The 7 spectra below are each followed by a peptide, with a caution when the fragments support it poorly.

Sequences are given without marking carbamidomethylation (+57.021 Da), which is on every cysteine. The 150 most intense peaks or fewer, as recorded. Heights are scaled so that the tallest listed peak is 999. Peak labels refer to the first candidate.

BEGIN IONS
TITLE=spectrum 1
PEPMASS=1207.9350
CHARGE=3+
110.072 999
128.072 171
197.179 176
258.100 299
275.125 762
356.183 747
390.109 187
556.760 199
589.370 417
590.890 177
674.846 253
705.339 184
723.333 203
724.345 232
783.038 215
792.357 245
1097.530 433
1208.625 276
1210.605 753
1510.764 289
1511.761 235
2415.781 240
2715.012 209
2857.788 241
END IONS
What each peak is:
| m/z | ion |
|---|---|
| 589.370 | y5 |
| 1097.530 | y9 |
| 1510.764 | y12 |
| 275.125 | b2 |
| 556.760 | b9 2+ |
| 356.183 | b3-H2O |
| 110.072 | imm(H) |
| 1511.761 | y12 13C |
Top hit: HHVM[Oxidation]TFTIEDGLNALSDVIYHLETYDVTTIR with an M+2 precursor
P(correct): 30%
Also possible: HHVM[Oxidation]TFTIEDGLN[Deamidated]ALSDVIYHLETYDVTTIR with an M+1 precursor (confidence 30%)
Deamidation and a 13C precursor both add about 1 Da.
Observed mass: 3620.783 Da (M+2 peak)

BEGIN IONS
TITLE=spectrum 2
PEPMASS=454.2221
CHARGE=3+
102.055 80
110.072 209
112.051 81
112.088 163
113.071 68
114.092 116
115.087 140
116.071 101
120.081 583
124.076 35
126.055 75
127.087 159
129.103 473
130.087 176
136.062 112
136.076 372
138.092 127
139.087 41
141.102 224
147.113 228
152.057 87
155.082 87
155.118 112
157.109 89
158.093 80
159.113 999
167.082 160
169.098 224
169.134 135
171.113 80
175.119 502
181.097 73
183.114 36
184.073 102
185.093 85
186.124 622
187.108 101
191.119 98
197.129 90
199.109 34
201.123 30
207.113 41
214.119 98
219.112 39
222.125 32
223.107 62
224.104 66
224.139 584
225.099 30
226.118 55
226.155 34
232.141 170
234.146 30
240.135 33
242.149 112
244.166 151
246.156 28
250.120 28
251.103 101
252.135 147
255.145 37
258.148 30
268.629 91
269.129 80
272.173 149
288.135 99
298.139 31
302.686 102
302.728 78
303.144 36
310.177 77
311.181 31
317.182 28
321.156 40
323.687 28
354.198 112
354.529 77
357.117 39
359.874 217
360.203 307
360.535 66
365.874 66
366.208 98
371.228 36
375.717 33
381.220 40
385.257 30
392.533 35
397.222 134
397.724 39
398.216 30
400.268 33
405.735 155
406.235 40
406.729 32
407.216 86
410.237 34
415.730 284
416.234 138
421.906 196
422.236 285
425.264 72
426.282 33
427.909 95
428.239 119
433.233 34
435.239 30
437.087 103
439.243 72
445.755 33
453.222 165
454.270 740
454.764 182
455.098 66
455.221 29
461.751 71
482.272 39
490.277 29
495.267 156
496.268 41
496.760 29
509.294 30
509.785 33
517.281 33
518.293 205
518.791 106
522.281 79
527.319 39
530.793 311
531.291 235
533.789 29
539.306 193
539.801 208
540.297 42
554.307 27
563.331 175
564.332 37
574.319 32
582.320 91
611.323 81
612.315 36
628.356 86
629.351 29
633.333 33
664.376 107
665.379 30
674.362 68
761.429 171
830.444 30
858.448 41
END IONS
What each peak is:
| m/z | ion |
|---|---|
| 147.113 | y1 |
| 244.166 | y2 |
| 400.268 | y3 |
| 563.331 | y4 |
| 664.376 | y5 |
| 761.429 | y6 |
| 381.220 | y6 2+ |
| 214.119 | b2 |
| 129.103 | y1-H2O |
| 130.087 | y1-NH3 |
| 226.155 | y2-H2O |
| 323.687 | y5-H2O 2+ |
| 415.730 | y7-H3PO4 2+ |
| 574.319 | y10-H3PO4 2+ |
| 186.124 | a2 |
| 112.088 | imm(R-NH3) |
| 120.081 | imm(F) |
| 136.076 | imm(Y) |
| 416.234 | y7-H3PO4 2+ 13C |
| 564.332 | y4 13C |
| 665.379 | y5 13C |
Top hit: NVAFS[Phospho]PTYRPK with an M+1 precursor
P(correct): 90%
Molecular formula: C59H91N16O19P; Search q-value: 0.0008; Species: Neurospora crassa; Observed mass: 1359.644 Da (M+1 peak); Order taken from the database: N1-V2, A3-S5

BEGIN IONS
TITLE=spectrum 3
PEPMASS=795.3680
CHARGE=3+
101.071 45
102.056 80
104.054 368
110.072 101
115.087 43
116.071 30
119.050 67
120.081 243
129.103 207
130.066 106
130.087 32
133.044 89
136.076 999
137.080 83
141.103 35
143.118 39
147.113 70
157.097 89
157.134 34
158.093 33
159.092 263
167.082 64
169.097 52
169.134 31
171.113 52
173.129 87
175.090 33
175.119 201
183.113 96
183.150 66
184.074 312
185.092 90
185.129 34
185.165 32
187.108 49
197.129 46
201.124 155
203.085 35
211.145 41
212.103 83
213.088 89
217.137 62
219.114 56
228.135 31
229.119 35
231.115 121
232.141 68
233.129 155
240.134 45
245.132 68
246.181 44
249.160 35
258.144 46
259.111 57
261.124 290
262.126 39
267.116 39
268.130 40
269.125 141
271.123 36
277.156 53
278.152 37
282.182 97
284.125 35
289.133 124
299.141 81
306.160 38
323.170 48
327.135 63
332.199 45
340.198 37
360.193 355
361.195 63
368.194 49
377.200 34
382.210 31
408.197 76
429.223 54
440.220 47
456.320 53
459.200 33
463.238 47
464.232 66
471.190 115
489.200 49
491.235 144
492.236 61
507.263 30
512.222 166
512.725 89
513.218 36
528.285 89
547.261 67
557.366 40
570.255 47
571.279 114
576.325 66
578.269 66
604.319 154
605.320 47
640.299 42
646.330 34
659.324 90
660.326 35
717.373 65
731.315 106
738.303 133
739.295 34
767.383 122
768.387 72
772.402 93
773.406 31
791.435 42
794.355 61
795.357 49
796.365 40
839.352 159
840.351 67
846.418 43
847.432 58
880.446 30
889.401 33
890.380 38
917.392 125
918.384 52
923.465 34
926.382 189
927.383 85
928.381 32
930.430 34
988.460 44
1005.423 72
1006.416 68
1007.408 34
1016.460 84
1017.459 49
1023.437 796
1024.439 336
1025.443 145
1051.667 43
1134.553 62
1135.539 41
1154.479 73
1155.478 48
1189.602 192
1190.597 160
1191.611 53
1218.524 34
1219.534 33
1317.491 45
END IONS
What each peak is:
| m/z | ion |
|---|---|
| 175.119 | y1 |
| 306.160 | y2 |
| 377.200 | y3 |
| 464.232 | y4 |
| 578.269 | y5 |
| 738.303 | y6 |
| 839.352 | y7 |
| 926.382 | y8 |
| 1023.437 | y9 |
| 512.222 | y9 2+ |
| 1154.479 | y10 |
| 201.124 | b2 |
| 158.093 | y1-NH3 |
| 289.133 | y2-NH3 |
| 1005.423 | y9-H2O |
| 183.113 | b2-H2O |
| 282.182 | b3-H2O |
| 772.402 | b7-H2O |
| 173.129 | a2 |
| 360.193 | int VPY |
| 408.197 | int MLY |
| 440.220 | int LYY |
| 491.235 | int PYVM |
| 507.263 | int YVML |
| 604.319 | int PYVML |
| 767.383 | int PYVMLY |
| 104.054 | imm(M) |
| 133.044 | imm(C(cam)) |
| 136.076 | imm(Y) |
| 137.080 | imm(Y) 13C |
| 361.195 | int VPY 13C |
| 492.236 | int PYVM 13C |
| 512.725 | y9 2+ 13C |
| 605.320 | int PYVML 13C |
| 768.387 | int PYVMLY 13C |
| 773.406 | b7-H2O 13C |
| 840.351 | y7 13C |
| 927.383 | y8 13C |
| 928.381 | y8 13C2 |
| 1024.439 | y9 13C |
| 1025.443 | y9 13C2 |
| 1155.478 | y10 13C |
Top hit: LSVPYVMLYYMPSTCNSAMR with an M+1 precursor
P(correct): 99%
Molecular formula: C105H163N25O30S4; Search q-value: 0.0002; Species: Neurospora crassa; Observed mass: 2383.082 Da (M+1 peak); Order taken from the database: L1-S2, V3-Y10

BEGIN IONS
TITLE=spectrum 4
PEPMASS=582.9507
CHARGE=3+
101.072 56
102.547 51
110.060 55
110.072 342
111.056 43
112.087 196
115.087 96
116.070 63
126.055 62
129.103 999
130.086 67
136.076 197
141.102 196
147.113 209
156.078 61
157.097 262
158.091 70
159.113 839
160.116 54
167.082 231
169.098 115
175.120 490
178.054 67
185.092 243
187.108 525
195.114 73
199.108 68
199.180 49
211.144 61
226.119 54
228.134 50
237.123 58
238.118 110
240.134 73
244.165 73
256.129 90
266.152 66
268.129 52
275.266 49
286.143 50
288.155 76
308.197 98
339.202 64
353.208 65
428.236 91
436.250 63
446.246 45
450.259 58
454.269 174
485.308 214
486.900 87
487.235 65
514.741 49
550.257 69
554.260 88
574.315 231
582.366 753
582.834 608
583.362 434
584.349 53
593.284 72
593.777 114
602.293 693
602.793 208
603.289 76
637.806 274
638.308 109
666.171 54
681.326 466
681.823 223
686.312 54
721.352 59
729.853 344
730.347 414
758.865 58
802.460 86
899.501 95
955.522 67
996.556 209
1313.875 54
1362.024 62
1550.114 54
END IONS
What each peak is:
| m/z | ion |
|---|---|
| 175.120 | y1 |
| 446.246 | y3 |
| 602.293 | y11 2+ |
| 637.806 | y12 2+ |
| 681.326 | y13 2+ |
| 729.853 | y14 2+ |
| 486.900 | y14 3+ |
| 187.108 | b2 |
| 288.155 | b3 |
| 158.091 | y1-NH3 |
| 428.236 | y3-H2O |
| 593.284 | y11-H2O 2+ |
| 593.777 | y11-NH3 2+ |
| 721.352 | y14-NH3 2+ |
| 169.098 | b2-H2O |
| 159.113 | a2 |
| 238.118 | int PSA-H2O |
| 256.129 | int PSA |
| 268.129 | int TPS-H2O |
| 286.143 | int TPS |
| 112.087 | imm(R-NH3) |
| 160.116 | a2 13C |
| 487.235 | y14 3+ 13C |
| 602.793 | y11 2+ 13C |
| 603.289 | y11 2+ 13C2 |
| 638.308 | y12 2+ 13C |
| 681.823 | y13 2+ 13C |
Top hit: SVTPSAPSSVTNGDRDR with an M+1 precursor
P(correct): 90%
Molecular formula: C69H116N24O29; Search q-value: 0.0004; Species: Neurospora crassa; Observed mass: 1745.830 Da (M+1 peak); Order taken from the database: S1-V2, P7-D14, R15-D16

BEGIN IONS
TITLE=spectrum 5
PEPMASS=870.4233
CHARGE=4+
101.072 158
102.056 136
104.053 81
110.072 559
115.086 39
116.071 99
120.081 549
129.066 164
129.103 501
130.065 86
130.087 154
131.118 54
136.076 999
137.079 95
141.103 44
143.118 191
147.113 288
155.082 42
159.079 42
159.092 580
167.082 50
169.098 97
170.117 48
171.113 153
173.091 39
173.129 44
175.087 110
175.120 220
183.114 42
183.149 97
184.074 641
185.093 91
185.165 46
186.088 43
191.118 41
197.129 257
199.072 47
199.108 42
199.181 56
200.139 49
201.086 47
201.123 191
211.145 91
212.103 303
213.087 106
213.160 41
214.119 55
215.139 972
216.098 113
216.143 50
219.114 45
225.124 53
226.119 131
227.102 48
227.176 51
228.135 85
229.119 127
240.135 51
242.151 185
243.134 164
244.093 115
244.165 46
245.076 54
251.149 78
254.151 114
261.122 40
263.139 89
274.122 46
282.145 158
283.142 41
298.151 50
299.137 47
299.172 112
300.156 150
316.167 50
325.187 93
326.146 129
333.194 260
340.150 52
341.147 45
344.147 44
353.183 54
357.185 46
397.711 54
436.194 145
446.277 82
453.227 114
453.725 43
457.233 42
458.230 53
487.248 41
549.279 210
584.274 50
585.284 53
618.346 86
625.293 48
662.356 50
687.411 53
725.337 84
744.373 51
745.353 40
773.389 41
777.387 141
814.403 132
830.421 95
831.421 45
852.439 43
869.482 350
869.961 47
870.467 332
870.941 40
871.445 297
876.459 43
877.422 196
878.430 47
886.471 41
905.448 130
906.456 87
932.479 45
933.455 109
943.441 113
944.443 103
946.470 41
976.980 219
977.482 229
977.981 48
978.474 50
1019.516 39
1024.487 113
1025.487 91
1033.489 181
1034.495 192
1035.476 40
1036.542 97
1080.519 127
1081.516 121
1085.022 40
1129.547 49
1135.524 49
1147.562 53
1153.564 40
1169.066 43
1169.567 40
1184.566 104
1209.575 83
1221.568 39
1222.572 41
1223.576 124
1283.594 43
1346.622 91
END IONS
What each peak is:
| m/z | ion |
|---|---|
| 147.113 | y1 |
| 333.194 | y2 |
| 446.277 | y3 |
| 876.459 | y7 |
| 933.455 | y8 |
| 1080.519 | y9 |
| 1209.575 | y10 |
| 1346.622 | y11 |
| 814.403 | y14 2+ |
| 976.980 | y17 2+ |
| 1034.495 | y18 2+ |
| 1085.022 | y19 2+ |
| 243.134 | b2 |
| 1019.516 | b9 |
| 1147.562 | b10 |
| 1135.524 | b20 2+ |
| 129.103 | y1-H2O |
| 130.087 | y1-NH3 |
| 316.167 | y2-NH3 |
| 458.230 | y8-H2O 2+ |
| 1221.568 | y21-H2O 2+ |
| 225.124 | b2-H2O |
| 773.389 | b7-H2O |
| 886.471 | b8-H2O |
| 1129.547 | b10-H2O |
| 102.056 | a1 |
| 215.139 | a2 |
| 155.082 | int TA-H2O |
| 173.091 | int TA |
| 183.149 | int IP-CO |
| 185.093 | int N[Deamidated]P-CO |
| 199.181 | int IL-CO |
| 201.086 | int AE |
| 201.123 | int LD-CO |
| 211.145 | int IP |
| 212.103 | int PN |
| 213.087 | int N[Deamidated]P |
| 216.098 | int DQ-CO |
| 227.176 | int IL |
| 229.119 | int LD |
| 244.093 | int DQ |
| 251.149 | int HI |
| 325.187 | int IPN |
| 326.146 | int PNN |
| 436.194 | int PNSH |
| 549.279 | int PNSHI |
| 662.356 | int PNSHIL |
| 101.072 | imm(Q) |
| 110.072 | imm(H) |
| 120.081 | imm(F) |
| 136.076 | imm(Y) |
| 159.092 | imm(W) |
| 137.079 | imm(Y) 13C |
| 216.143 | a2 13C |
| 977.482 | y17 2+ 13C |
| 977.981 | y17 2+ 13C2 |
| 978.474 | y17 2+ 13C3 |
| 1081.516 | y9 13C |
Top hit: EIPNSHILDQYTN[Deamidated]PNNPLAHEFGTAEEIWK
P(correct): 45%
Also possible: EIPNSHILDQYTNPNNPLAHEFGTAEEIWK with an M+1 precursor (confidence 35%)
Deamidation and a 13C precursor both add about 1 Da.
Species: Neurospora crassa; Observed mass: 3477.664 Da

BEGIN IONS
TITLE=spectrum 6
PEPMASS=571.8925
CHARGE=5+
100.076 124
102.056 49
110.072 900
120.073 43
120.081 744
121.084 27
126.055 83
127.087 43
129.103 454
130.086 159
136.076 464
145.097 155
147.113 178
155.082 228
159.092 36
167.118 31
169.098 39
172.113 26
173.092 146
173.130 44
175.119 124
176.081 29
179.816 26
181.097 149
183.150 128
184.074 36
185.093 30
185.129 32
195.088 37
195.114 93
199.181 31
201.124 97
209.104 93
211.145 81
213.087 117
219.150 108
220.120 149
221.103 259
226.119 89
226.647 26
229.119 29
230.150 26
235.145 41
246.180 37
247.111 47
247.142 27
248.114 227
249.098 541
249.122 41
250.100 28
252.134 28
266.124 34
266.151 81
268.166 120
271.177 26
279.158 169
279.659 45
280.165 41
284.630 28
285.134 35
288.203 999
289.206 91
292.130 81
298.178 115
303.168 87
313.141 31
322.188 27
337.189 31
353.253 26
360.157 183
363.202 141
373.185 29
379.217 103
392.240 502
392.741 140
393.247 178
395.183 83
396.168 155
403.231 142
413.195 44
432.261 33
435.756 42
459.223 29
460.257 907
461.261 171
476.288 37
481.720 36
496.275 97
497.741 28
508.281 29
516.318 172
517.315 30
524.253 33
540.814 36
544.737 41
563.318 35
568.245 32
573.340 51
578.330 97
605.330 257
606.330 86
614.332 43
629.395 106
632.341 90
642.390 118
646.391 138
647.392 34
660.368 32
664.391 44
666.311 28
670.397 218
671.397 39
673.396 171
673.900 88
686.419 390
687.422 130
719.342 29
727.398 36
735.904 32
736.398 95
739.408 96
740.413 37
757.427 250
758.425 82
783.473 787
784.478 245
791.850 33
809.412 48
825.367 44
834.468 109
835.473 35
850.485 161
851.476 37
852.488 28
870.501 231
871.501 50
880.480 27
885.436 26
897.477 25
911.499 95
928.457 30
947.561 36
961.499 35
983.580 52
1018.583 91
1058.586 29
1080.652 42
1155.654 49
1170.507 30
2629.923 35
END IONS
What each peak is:
| m/z | ion |
|---|---|
| 147.113 | y1 |
| 246.180 | y2 |
| 508.281 | y4 |
| 605.330 | y5 |
| 303.168 | y5 2+ |
| 834.468 | y7 |
| 947.561 | y8 |
| 1018.583 | y9 |
| 1155.654 | y10 |
| 578.330 | y10 2+ |
| 735.904 | y13 2+ |
| 266.124 | b2 |
| 413.195 | b3 |
| 129.103 | y1-H2O |
| 130.086 | y1-NH3 |
| 727.398 | y13-NH3 2+ |
| 248.114 | b2-H2O |
| 249.098 | b2-NH3 |
| 395.183 | b3-H2O |
| 396.168 | b3-NH3 |
| 247.111 | b4-NH3 2+ |
| 825.367 | b7-H2O |
| 481.720 | b8-H2O 2+ |
| 791.850 | b14-H2O 2+ |
| 322.188 | int HAL |
| 360.157 | int PDF |
| 459.223 | int PDFV |
| 102.056 | imm(E) |
| 110.072 | imm(H) |
| 120.081 | imm(F) |
| 121.084 | imm(F) 13C |
| 250.100 | b2-NH3 13C |
| 606.330 | y5 13C |
| 835.473 | y7 13C |
Top hit: QHFPGFEHGSIFSEVHALTKPDFVK with an M+1 precursor
P(correct): 90%
Molecular formula: C134H192N34O36; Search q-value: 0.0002; Species: Neurospora crassa; Observed mass: 2854.426 Da (M+1 peak); Order taken from the database: Q1-H2, P4-F12, S13-V15, T19-K20, D22-F23

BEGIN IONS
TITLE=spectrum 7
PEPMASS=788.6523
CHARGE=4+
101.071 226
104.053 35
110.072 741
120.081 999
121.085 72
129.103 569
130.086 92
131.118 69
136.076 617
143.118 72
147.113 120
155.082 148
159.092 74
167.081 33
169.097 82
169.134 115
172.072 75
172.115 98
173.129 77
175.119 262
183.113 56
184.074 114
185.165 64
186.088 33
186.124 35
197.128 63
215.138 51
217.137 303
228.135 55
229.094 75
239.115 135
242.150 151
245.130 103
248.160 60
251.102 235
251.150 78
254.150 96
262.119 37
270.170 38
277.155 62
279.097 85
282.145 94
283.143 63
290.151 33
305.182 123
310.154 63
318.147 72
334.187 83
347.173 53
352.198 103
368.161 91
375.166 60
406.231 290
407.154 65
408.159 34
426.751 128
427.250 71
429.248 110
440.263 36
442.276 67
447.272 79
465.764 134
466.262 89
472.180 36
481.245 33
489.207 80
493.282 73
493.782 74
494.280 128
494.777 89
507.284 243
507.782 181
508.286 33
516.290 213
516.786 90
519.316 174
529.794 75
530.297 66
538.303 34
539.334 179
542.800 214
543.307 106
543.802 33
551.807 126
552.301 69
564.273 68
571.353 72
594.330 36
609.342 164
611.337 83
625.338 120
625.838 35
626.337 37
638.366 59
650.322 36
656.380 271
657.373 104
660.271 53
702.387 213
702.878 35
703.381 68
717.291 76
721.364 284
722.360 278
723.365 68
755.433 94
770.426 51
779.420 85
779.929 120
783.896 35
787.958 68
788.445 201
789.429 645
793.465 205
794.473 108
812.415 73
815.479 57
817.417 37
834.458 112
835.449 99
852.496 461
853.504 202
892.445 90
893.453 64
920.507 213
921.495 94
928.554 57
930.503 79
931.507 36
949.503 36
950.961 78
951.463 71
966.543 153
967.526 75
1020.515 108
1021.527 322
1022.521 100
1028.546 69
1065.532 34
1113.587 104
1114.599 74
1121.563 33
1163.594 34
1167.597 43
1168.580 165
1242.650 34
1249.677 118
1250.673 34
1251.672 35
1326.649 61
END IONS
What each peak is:
| m/z | ion |
|---|---|
| 147.113 | y1 |
| 248.160 | y2 |
| 305.182 | y3 |
| 406.231 | y4 |
| 519.316 | y5 |
| 656.380 | y6 |
| 755.433 | y7 |
| 852.496 | y8 |
| 426.751 | y8 2+ |
| 966.543 | y9 |
| 1113.587 | y10 |
| 950.961 | y19 2+ |
| 186.124 | b2 |
| 609.342 | b5 |
| 793.465 | b7 |
| 930.503 | b8 |
| 465.764 | b8 2+ |
| 516.290 | b9 2+ |
| 551.807 | b10 2+ |
| 1249.677 | b11 |
| 625.338 | b11 2+ |
| 702.387 | b13 2+ |
| 783.896 | b14 2+ |
| 812.415 | b15 2+ |
| 129.103 | y1-H2O |
| 130.086 | y1-NH3 |
| 638.366 | y6-H2O |
| 949.503 | y9-NH3 |
| 1167.597 | y11-NH3 |
| 169.097 | b2-NH3 |
| 507.284 | b9-H2O 2+ |
| 542.800 | b10-H2O 2+ |
| 155.082 | int PG |
| 169.134 | int PV-CO |
| 172.072 | int GN |
| 197.128 | int PV |
| 215.138 | int LT |
| 229.094 | int GNG |
| 239.115 | int HT |
| 245.130 | int FP |
| 251.150 | int HL |
| 262.119 | int FN |
| 310.154 | int AHT |
| 318.147 | int PGY |
| 334.187 | int PVH |
| 352.198 | int HLT |
| 368.161 | int GYF |
| 375.166 | int PGYG |
| 447.272 | int PVHL |
| 481.245 | int GYFL |
| 489.207 | int PGYGN |
| 110.072 | imm(H) |
| 120.081 | imm(F) |
| 136.076 | imm(Y) |
| 121.085 | imm(F) 13C |
| 427.250 | y8 2+ 13C |
| 466.262 | b8 2+ 13C |
| 507.782 | b9-H2O 2+ 13C |
| 508.286 | b9-H2O 2+ 13C2 |
| 543.307 | b10-H2O 2+ 13C |
| 625.838 | b11 2+ 13C |
| 626.337 | b11 2+ 13C2 |
| 794.473 | b7 13C |
| 853.504 | y8 13C |
| 931.507 | b8 13C |
| 951.463 | y19 2+ 13C |
| 1114.599 | y10 13C |
| 1250.673 | b11 13C |
| 1251.672 | b11 13C2 |
Top hit: KGYFLIAHTAFPGYGNGNGAFNPVHLTGTK with an M+2 precursor
P(correct): 35%
Also possible: KGYFLIAHTAFPGYGNGN[Deamidated]GAFNPVHLTGTK with an M+1 precursor (confidence 30%); KGYFLIAHTAFPGYGN[Deamidated]GNGAFNPVHLTGTK with an M+1 precursor (confidence 30%); KGYFLIAHTAFPGYGNGNGAFN[Deamidated]PVHLTGTK with an M+1 precursor (confidence 5%)
Deamidation and a 13C precursor both add about 1 Da.
Species: Neurospora crassa; Observed mass: 3150.580 Da (M+2 peak)

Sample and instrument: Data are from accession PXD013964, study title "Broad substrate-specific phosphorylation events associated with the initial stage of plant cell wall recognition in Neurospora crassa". Material from Neurospora crassa was analysed. Cleavage enzyme: trypsin. Acquisition was done on Q Exactive.